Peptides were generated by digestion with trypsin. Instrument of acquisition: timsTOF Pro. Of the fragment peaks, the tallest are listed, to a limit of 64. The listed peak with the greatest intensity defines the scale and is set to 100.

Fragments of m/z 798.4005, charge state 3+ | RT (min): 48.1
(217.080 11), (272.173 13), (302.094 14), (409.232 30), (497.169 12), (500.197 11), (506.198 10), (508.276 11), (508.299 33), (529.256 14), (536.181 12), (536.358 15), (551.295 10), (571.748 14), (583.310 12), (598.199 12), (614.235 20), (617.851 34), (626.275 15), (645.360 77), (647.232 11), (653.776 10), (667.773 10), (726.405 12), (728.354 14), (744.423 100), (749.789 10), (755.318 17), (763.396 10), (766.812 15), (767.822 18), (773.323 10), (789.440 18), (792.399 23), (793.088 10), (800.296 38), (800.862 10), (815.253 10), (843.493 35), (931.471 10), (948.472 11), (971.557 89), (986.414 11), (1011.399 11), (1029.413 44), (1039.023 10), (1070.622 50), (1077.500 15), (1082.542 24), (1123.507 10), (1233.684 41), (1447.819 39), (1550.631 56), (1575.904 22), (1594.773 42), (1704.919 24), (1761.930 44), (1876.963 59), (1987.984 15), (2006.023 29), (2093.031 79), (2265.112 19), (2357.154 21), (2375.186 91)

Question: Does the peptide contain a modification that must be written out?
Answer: No modification to report.

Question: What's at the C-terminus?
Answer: R (arginine).

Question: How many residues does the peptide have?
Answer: A total of 21 residues.

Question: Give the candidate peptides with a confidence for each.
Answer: QTASEDGEQTLYVQVVHVHPR - 99%

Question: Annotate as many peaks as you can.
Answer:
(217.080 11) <int. SE>, (272.173 13) <y2>, (302.094 14) <?>, (409.232 30) <y3>, (497.169 12) <?>, (500.197 11) <b5-NH3>, (506.198 10) <?>, (508.276 11) <?>, (508.299 33) <y4>, (529.256 14) <?>, (536.181 12) <?>, (536.358 15) <?>, (551.295 10) <?>, (571.748 14) <?>, (583.310 12) <?>, (598.199 12) <?>, (614.235 20) <b6-H2O>, (617.851 34) <?>, (626.275 15) <?>, (645.360 77) <y5>, (647.232 11) <?>, (653.776 10) <?>, (667.773 10) <?>, (726.405 12) <?>, (728.354 14) <?>, (744.423 100) <y6>, (749.789 10) <?>, (755.318 17) <?>, (763.396 10) <?>, (766.812 15) <?>, (767.822 18) <?>, (773.323 10) <?>, (789.440 18) <?>, (792.399 23) <precursor-H2O^3+>, (793.088 10) <?>, (800.296 38) <b8-H2O>, (800.862 10) <?>, (815.253 10) <?>, (843.493 35) <y7>, (931.471 10) <?>, (948.472 11) <?>, (971.557 89) <y8>, (986.414 11) <?>, (1011.399 11) <?>, (1029.413 44) <b10-H2O>, (1039.023 10) <?>, (1070.622 50) <y9>, (1077.500 15) <?>, (1082.542 24) <y19^2+>, (1123.507 10) <?>, (1233.684 41) <y10>, (1447.819 39) <y12>, (1550.631 56) <?>, (1575.904 22) <y13>, (1594.773 42) <?>, (1704.919 24) <y14>, (1761.930 44) <y15>, (1876.963 59) <y16>, (1987.984 15) <y17-H2O>, (2006.023 29) <y17>, (2093.031 79) <y18>, (2265.112 19) <y20>, (2357.154 21) <?>, (2375.186 91) <?>

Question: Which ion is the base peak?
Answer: m/z 744.423 is identified as y6, representing the last 6 residues (VHVHPR), charge 1+.